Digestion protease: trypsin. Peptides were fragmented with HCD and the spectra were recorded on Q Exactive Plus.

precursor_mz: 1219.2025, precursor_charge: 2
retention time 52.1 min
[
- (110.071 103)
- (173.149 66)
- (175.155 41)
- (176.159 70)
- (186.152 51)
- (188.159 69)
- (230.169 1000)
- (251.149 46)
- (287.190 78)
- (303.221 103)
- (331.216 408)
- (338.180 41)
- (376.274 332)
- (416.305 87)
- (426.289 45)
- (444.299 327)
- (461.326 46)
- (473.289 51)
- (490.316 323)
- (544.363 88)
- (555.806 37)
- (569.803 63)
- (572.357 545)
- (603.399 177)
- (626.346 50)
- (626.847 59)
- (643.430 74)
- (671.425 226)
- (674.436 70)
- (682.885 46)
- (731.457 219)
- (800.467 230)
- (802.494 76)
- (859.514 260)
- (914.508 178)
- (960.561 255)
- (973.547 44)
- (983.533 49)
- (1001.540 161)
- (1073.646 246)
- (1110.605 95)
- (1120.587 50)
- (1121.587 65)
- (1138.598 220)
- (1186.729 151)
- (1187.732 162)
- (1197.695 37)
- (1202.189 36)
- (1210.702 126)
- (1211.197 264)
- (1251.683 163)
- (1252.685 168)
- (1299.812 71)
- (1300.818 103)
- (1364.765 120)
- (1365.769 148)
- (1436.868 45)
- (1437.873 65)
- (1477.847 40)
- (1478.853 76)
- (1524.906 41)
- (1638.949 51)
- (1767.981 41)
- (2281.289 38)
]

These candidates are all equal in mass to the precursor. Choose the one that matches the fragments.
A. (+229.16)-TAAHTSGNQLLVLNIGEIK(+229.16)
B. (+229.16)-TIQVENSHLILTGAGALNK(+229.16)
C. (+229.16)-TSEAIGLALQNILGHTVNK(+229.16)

Answer: B
The number of matched b and y ions is 3 for A, 25 for B and 3 for C.

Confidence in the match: 99%
Assignments:
- 376.274: y1
- 490.316: y2
- 603.399: y3
- 674.436: y4
- 731.457: y5
- 802.494: y6
- 859.514: y7
- 960.561: y8
- 1073.646: y9
- 1186.729: y10
- 1299.812: y11
- 1436.868: y12
- 331.216: b1
- 444.299: b2
- 572.357: b3
- 671.425: b4
- 800.467: b5
- 914.508: b6
- 1001.540: b7
- 1138.598: b8
- 1251.683: b9
- 626.346: b9^2
- 1364.765: b10
- 682.885: b10^2
- 1477.847: b11
- 473.289: y2-17
- 426.289: b2-18
- 983.533: b7-18
- 1120.587: b8-18
- 303.221: a1
- 416.305: a2
- 544.363: a3
- 643.430: a4
- 973.547: a7
- 1110.605: a8
- 1210.702: precursor-17^2
- 251.149: int. HL
- 338.180: int. SHL
- 110.071: imm H
- 230.169: cleaved tag
- 626.847: b9^2+i
- 1121.587: b8-18+i
- 1187.732: y10+i
- 1211.197: precursor-17^2+i
- 1252.685: b9+i
- 1300.818: y11+i
- 1365.769: b10+i
- 1437.873: y12+i